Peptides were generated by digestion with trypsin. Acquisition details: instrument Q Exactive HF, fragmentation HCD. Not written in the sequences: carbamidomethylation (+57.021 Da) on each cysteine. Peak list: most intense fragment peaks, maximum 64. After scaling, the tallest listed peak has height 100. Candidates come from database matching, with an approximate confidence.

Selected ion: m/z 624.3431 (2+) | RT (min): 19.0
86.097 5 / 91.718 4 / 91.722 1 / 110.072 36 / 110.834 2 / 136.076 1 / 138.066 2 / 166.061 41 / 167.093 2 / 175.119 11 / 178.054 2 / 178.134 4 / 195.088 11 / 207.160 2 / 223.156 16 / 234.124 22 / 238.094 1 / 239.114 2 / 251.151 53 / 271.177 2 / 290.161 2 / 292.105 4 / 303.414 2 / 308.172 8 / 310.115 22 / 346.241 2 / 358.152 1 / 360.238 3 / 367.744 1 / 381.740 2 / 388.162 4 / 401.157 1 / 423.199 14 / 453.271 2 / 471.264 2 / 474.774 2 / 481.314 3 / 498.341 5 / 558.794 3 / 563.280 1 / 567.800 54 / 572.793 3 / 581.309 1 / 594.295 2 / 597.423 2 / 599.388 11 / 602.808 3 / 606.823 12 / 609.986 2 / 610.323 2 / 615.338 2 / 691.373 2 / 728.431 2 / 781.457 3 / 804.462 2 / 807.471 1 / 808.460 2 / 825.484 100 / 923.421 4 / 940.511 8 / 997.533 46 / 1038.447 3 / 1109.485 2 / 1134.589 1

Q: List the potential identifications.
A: IHGDPETPILR (99%)

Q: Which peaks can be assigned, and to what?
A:
imm(L/I) 86.097
imm(H) 110.072
internal HG-CO 167.093
y1+ 175.119
internal HG 195.088
a2+ 223.156
b2+ 251.151
y2-NH3+ 271.177
b3-H2O+ 290.161
b3+ 308.172
internal HGD 310.115
b4+ 423.199
y4-NH3+ 481.314
y4+ 498.341
y10-H2O++ 558.794
y10++ 567.800
y5+ 599.388
parent-H2O++ 615.338
y6+ 728.431
y7-H2O+ 807.471
y7-NH3+ 808.460
y7+ 825.484
y8+ 940.511
y9+ 997.533
y10+ 1134.589

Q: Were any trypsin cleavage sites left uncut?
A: None were missed.

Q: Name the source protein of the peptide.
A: Plastocyanin-like domain-containing protein (NITINOP_0728, A0A0S4KMV8), residues 1069 to 1079.

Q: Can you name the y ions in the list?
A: y1, y4, y5, y6, y7, y8, y9 and y10.